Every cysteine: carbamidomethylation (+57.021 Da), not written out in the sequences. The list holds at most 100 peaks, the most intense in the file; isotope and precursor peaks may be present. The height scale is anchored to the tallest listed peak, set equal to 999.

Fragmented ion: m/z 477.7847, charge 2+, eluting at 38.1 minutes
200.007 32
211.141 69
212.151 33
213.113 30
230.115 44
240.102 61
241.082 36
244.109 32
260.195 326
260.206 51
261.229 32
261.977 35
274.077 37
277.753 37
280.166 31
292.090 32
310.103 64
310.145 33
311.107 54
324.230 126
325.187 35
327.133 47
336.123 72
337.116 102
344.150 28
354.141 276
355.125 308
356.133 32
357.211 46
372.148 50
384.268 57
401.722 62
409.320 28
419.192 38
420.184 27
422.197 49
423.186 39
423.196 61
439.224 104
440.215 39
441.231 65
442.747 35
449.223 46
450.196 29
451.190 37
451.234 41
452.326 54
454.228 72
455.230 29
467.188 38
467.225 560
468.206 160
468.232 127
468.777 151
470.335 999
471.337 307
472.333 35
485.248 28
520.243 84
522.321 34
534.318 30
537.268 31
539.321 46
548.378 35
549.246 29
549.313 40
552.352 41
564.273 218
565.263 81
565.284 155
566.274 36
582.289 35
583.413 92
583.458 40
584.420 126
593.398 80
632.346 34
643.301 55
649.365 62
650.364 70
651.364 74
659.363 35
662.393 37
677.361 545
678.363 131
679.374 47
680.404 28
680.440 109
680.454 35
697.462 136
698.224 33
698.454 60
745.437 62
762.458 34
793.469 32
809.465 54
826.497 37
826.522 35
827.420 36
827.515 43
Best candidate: QENLPILK
Reliability: 0.99
Chemical formula: C43H75N11O13
Calculated mass: 953.5546 Da
Mass error: +0.3 ppm
Taxon: Homo sapiens
Neutral mass: 953.555 Da
Cleavage: one end was not made by the enzyme
Stretches of unproven order: E2-N3, L7-K8
Explained peaks: int. LP 211.14, b2-17 241.08, y2 260.20, int. NLP 325.19, a3 344.15, b3-18 354.14, b3-17 355.13, b3 372.15, int. ENLP 454.23, int. ENLP iso1 455.23, b4-18 467.23, b4-17 468.21, b4-18 iso1 468.23, parent-18(2+) 468.78, y4 470.34, y4 iso1 471.34, b5-18 564.27, b5-17 565.26, b5 582.29, y5 583.41, b6-18 677.36, b6-18 iso1 678.36, y7-17 809.47, y7 826.50

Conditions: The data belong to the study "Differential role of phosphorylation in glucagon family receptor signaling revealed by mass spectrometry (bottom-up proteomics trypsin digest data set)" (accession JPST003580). The sample material stems from Homo sapiens. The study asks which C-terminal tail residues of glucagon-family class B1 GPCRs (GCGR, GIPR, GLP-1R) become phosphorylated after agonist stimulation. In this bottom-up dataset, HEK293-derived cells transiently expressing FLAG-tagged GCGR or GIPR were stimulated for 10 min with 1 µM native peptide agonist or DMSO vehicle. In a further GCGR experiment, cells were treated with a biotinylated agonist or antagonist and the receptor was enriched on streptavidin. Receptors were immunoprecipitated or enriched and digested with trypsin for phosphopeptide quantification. Sample conditions: strain: FreeStyle 293-F; material: cells; treatment: vehicle (DMSO); time: 10 min. enzyme=trypsin.